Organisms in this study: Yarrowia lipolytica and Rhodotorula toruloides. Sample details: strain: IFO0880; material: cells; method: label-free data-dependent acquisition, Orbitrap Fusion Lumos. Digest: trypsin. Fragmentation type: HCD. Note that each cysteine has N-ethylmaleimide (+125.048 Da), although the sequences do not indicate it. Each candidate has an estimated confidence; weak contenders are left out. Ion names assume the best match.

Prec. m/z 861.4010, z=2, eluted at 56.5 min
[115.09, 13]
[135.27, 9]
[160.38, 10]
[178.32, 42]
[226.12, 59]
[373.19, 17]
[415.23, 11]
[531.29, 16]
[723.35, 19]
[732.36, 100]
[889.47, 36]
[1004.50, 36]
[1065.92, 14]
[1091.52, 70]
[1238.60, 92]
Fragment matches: {"internal PQ": 226.12, "internal PQF": 373.19, "y4+": 531.29, "y13-H2O++": 723.35, "y13++": 732.36, "y8+": 889.47, "y9+": 1004.50, "y10+": 1091.52, "y11+": 1238.60}
Best candidate: EEPQFSN[+0.9840]GTSLENLR
Match confidence: strong
Modified residues: deamidation on N7 | Calculated mass: 1720.7904 Da | Error: -1.7 ppm | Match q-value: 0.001 | Neutral mass: 1720.787 Da | Order taken from the database: P3-Q4, G8-L11, E12-R15